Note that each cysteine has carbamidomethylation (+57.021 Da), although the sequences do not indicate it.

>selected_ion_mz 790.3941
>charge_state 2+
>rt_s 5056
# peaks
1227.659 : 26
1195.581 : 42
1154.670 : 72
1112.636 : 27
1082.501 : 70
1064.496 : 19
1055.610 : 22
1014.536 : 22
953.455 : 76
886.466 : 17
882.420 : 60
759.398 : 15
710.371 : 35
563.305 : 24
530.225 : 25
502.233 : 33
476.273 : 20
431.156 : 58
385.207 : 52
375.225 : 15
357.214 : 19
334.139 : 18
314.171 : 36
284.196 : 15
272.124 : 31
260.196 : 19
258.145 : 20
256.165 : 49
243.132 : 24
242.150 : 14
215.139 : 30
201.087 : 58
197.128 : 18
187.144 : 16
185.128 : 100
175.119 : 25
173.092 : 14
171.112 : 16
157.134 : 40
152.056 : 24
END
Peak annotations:
375.225: y3
476.273: y4
563.305: y5
710.371: y6
882.420: y8
953.455: y9
1082.501: y10
1195.581: y11
185.128: b2
256.165: b3
385.207: b4
258.145: y2-H2O
357.214: y3-H2O
1064.496: y10-H2O
157.134: a2
173.092: int(AE-CO)
201.087: int(AE)
215.139: int(EL-CO)
243.132: int(EL)
272.124: int(AAE)
314.171: int(AEL)
Plausible peptides:
1. LAAELEAGDFSTVEK (confidence 0.99)
PTMs: none
Molecular formula: C69H110N16O26
Calculated mass: 1578.7777 Da
Bonds covered: 10 of 14
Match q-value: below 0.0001
From protein: Pterin-binding enzyme domain protein (SPO1863, Q5LSA5)
Location: 36-50
Species: Ruegeria pomeroyi
Precursor neutral mass: 1578.774 Da

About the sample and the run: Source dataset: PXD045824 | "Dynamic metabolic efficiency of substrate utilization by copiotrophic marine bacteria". Species in the dataset: Alteromonas macleodii and Ruegeria pomeroyi DSS-3. Sample details: strain: DSS-3; material: cells; medium: glucose + acetate. Protease for the digest: trypsin. Instrument used: Orbitrap Fusion.